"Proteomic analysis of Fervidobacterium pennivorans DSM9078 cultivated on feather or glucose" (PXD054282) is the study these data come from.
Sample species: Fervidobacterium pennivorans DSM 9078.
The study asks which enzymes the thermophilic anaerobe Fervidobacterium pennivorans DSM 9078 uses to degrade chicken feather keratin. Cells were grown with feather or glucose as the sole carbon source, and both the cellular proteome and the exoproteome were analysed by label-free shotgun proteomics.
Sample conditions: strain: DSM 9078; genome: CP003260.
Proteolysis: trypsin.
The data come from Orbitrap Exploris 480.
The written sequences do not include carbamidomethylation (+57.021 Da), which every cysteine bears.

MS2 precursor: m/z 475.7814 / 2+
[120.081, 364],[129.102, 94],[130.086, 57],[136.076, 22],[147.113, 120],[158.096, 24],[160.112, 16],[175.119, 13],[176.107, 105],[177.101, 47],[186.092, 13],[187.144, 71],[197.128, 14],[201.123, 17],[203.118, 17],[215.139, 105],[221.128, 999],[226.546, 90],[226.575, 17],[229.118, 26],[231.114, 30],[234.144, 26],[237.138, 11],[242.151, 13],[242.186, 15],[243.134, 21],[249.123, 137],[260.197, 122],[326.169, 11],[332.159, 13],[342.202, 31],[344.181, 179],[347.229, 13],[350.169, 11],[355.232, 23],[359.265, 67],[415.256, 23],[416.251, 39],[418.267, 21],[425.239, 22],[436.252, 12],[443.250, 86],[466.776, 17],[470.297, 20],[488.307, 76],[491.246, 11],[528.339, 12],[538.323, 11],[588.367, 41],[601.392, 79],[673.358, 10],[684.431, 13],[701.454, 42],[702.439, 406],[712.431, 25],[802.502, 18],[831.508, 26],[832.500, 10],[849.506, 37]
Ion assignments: {"147.113": "y1", "260.197": "y2", "359.265": "y3", "488.307": "y4", "601.392": "y5", "702.439": "y6", "849.506": "y7", "249.123": "b2", "350.169": "b3", "129.102": "y1-H2O", "130.086": "y1-NH3", "242.186": "y2-H2O", "470.297": "y4-H2O", "684.431": "y6-H2O", "416.251": "y7-H2O 2+", "231.114": "b2-H2O", "332.159": "b3-H2O", "673.358": "b6-H2O", "221.128": "a2", "466.776": "parent-H2O 2+", "187.144": "int(TL-CO)", "197.128": "int(TL-H2O)", "201.123": "int(EV-CO)", "215.139": "int(TL)", "229.118": "int(EV)", "243.134": "int(LE)", "326.169": "int(TLE-H2O)", "342.202": "int(LEV)", "344.181": "int(TLE)", "443.250": "int(TLEV)", "491.246": "int(FTLE)", "120.081": "imm(F)"}
Sequences that fit:
1. TFTLEVLK (confidence 99%)
Formula: C45H75N9O13 | Calculated mass: 949.5484 Da | Precursor mass error: -0.2 ppm | Organism: Fervidobacterium pennivorans | Precursor neutral mass: 949.548 Da | Order not fixed by the main ion series: none
Likely also present: FTLGIAISK (2+), giving y2 234.144, y3 347.229, y4 418.267, y6 588.367, y7 701.454, y8 802.502